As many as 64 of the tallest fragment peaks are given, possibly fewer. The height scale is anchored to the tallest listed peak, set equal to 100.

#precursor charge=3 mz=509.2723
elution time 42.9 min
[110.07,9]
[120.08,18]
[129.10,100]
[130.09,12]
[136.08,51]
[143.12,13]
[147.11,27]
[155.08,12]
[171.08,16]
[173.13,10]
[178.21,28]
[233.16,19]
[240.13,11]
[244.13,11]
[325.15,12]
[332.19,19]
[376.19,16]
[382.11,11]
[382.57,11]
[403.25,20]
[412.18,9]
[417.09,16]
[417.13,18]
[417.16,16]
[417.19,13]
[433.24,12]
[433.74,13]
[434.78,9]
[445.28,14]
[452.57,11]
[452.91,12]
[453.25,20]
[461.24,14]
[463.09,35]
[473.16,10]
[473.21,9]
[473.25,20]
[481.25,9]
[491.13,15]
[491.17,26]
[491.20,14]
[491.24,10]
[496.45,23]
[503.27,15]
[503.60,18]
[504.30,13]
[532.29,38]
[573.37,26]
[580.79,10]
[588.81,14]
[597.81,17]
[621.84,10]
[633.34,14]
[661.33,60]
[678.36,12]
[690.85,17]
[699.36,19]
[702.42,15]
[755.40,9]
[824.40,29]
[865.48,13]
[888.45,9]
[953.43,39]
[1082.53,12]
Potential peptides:
1. RVFEEYEKIANK, probability 99%
Mods: none; Error: +0.9 ppm; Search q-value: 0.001; Observed mass: 1524.795 Da
Peak labels: {"147.11": "y(1)", "332.19": "y(3)", "445.28": "y(4)", "573.37": "y(5)", "702.42": "y(6)", "865.48": "y(7)", "433.24": "y(7)++", "403.25": "b(3)", "532.29": "b(4)", "661.33": "b(5)", "824.40": "b(6)", "953.43": "b(7)", "597.81": "b(9)++", "633.34": "b(10)++", "129.10": "y(1)-H2O", "130.09": "y(1)-NH3", "244.13": "y(2)-NH3", "120.08": "b(2)-NH3++", "588.81": "b(9)-H2O++", "503.27": "precursor-H2O+++", "503.60": "precursor-NH3+++", "376.19": "int VFE", "136.08": "imm(Y)", "433.74": "y(7)++ 13C"}

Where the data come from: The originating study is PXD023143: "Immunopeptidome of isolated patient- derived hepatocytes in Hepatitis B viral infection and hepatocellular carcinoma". In terms of species, the sample is from Homo sapiens. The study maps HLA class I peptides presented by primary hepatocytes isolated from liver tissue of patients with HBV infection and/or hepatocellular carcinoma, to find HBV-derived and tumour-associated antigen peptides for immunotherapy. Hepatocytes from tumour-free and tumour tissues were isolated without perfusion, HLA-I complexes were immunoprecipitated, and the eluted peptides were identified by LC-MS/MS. Sample details: extract: HLA-I bound peptides (immunoprecipitation). No protease step here; the peptides were measured undigested. The instrument in this experiment was Orbitrap Fusion Lumos; ions were fragmented by HCD.